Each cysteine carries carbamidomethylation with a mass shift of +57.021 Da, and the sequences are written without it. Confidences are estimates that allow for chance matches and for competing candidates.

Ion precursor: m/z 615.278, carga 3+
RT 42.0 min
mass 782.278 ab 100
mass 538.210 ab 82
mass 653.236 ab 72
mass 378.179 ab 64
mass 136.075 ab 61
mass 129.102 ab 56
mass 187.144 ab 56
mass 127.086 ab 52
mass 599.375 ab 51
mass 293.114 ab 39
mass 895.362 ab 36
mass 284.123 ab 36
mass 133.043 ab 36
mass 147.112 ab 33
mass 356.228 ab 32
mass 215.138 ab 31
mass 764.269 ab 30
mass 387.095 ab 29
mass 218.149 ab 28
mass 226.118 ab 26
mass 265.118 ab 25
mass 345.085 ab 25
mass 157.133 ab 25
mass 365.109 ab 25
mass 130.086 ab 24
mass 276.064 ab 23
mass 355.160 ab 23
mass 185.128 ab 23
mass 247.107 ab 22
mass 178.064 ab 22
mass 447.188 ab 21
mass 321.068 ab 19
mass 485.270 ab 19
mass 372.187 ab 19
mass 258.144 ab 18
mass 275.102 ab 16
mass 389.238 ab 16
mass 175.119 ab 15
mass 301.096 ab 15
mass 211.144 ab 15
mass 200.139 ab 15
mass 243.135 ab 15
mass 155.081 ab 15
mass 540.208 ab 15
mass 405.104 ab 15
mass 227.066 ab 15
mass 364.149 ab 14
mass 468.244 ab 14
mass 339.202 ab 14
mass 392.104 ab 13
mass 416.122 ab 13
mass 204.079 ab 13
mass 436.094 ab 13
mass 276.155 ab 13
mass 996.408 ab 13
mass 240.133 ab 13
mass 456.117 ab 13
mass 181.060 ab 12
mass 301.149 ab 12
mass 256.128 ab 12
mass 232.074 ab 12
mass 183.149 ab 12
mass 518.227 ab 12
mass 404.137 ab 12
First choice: IAK(+43.01)EYEATLEDCCAK [90%]
Modified residues: carbamylation on K3; Chemical formula: C76H122N20O29S2; Explained intensity: 68%; Backbone bonds with an ion: 11 of 14; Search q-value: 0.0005; Protein: Albumin (ALB, A0A6I9IHM8); Location: 372-386; Protein's organism: Vicugna pacos; Observed mass: 1842.812 Da
Fragment assignments:
mass 782.278 ab 100 annotation y6
mass 538.210 ab 82 annotation y4
mass 653.236 ab 72 annotation y5
mass 378.179 ab 64 annotation y3
mass 136.075 ab 61 annotation Imm-Y
mass 129.102 ab 56 annotation y1-18
mass 187.144 ab 56 annotation int(TL-28)
mass 127.086 ab 52 annotation ?
mass 599.375 ab 51 annotation ?
mass 293.114 ab 39 annotation int(EY)
mass 895.362 ab 36 annotation y7
mass 284.123 ab 36 annotation ?
mass 133.043 ab 36 annotation Imm-C(cam)
mass 147.112 ab 33 annotation y1
mass 356.228 ab 32 annotation b3
mass 215.138 ab 31 annotation int(TL)
mass 764.269 ab 30 annotation y6-18
mass 387.095 ab 29 annotation int(EDC-18)
mass 218.149 ab 28 annotation y2
mass 226.118 ab 26 annotation ?
mass 265.118 ab 25 annotation int(EY-28)
mass 345.085 ab 25 annotation ?
mass 157.133 ab 25 annotation a2
mass 365.109 ab 25 annotation ?
mass 130.086 ab 24 annotation y1-17
mass 276.064 ab 23 annotation int(DC)
mass 355.160 ab 23 annotation ?
mass 185.128 ab 23 annotation b2
mass 247.107 ab 22 annotation ?
mass 178.064 ab 22 annotation ?
mass 447.188 ab 21 annotation ?
mass 321.068 ab 19 annotation int(CC)
mass 485.270 ab 19 annotation b4
mass 372.187 ab 19 annotation int(AK(+43.01)E)
mass 258.144 ab 18 annotation ?
mass 275.102 ab 16 annotation int(EY-18)
mass 389.238 ab 16 annotation ?
mass 175.119 ab 15 annotation ?
mass 301.096 ab 15 annotation ?
mass 211.144 ab 15 annotation ?
mass 200.139 ab 15 annotation y2-18
mass 243.135 ab 15 annotation int(LE)
mass 155.081 ab 15 annotation ?
mass 540.208 ab 15 annotation ?
mass 405.104 ab 15 annotation int(EDC)
mass 227.066 ab 15 annotation ?
mass 364.149 ab 14 annotation int(YEA)
mass 468.244 ab 14 annotation b4-17
mass 339.202 ab 14 annotation b3-17
mass 392.104 ab 13 annotation int(CCA)
mass 416.122 ab 13 annotation ?
mass 204.079 ab 13 annotation int(CA-28)
mass 436.094 ab 13 annotation int(DCC)
mass 276.155 ab 13 annotation ?
mass 996.408 ab 13 annotation y8
mass 240.133 ab 13 annotation ?
mass 456.117 ab 13 annotation ?
mass 181.060 ab 12 annotation ?
mass 301.149 ab 12 annotation int(K(+43.01)E)
mass 256.128 ab 12 annotation ?
mass 232.074 ab 12 annotation int(CA)
mass 183.149 ab 12 annotation ?
mass 518.227 ab 12 annotation ?
mass 404.137 ab 12 annotation ?

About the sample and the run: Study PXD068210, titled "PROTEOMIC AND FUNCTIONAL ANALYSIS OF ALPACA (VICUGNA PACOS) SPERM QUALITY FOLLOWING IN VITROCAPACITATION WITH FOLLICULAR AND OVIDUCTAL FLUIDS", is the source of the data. Species sampled: Vicugna pacos. Conditions of this sample: material: follicular fluid; time: preovulatory (7-9 mm follicles). Protease: trypsin. Spectra were recorded on Q Exactive using HCD fragmentation.